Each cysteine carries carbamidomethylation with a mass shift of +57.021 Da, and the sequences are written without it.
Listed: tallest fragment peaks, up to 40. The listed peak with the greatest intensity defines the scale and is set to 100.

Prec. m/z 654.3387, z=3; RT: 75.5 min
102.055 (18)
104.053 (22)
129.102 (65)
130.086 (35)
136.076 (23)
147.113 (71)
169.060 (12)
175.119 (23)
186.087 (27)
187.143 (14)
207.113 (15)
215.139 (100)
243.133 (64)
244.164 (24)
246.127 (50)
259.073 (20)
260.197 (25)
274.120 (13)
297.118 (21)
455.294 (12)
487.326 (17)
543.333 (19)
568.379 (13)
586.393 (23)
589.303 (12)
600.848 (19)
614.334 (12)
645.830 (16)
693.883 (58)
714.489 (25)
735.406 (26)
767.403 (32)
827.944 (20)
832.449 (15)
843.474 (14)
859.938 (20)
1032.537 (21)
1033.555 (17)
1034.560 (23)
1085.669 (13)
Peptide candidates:
* LEGQM(+15.99)GEDGNSIKVNLIK: secure
Formula: C82H141N23O30S
Calculated mass: 1959.9935 Da
Mass error: +0.4 ppm
Intensity explained: 70%
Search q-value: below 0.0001
Neutral mass: 1959.994 Da
Explained peaks:
102.055 imm(E)
104.053 imm(M)
129.102 y1-H2O
130.086 y1-NH3
147.113 y1
186.087 internal-GQ
187.143 y3(2+)
215.139 a2
243.133 b2
244.164 y4(2+)
260.197 y2
455.294 internal-IKVN
487.326 y4
543.333 y10(2+)
586.393 y5
600.848 y11(2+)
693.883 y13(2+)
714.489 y6
735.406 y14-CH4SO(2+)
767.403 y14(2+)
827.944 y16-CH4SO(2+)
859.938 y16(2+)
1085.669 y10

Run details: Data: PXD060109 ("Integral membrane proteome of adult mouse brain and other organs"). The sample under study is from Mus musculus. Sample conditions: genotype: wild type; material: forebrain; extract: integral membrane fraction (carbonate-extracted); time: adult. The digest was prepared with trypsin.